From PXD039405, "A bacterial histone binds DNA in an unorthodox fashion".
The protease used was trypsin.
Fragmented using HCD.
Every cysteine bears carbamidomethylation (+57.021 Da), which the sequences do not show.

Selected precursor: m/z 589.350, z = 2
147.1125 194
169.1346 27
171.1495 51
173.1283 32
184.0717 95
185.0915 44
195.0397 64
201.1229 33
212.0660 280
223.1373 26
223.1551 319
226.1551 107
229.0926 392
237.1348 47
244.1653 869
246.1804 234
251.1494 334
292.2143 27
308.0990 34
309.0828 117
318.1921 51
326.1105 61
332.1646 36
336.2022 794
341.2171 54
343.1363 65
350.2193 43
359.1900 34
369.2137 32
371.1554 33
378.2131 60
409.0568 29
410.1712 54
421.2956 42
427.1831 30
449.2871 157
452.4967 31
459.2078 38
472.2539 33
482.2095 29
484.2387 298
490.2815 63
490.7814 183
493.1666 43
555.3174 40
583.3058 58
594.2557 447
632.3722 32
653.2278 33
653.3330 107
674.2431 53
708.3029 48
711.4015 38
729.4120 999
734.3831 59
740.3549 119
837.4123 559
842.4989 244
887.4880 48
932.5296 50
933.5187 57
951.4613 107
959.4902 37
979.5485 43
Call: VVHLPTGIDVK
Match probability: 70%
Next best: VVHIPTGIDVK [25%]
Peak assignments, taking the likeliest candidate:
- y(1), 147.11
- a(2), 171.15
- y(2), 246.18
- b(3)-H2O, 318.19
- b(3), 336.20
- int VHL, 350.22
- int LPTG, 369.21
- b(4), 449.29
- int PTGID, 484.24
- y(9)++, 490.28
- int PTGIDV, 583.31
- y(7)-H2O, 711.40
- y(7), 729.41
- y(8), 842.50
- y(9), 979.55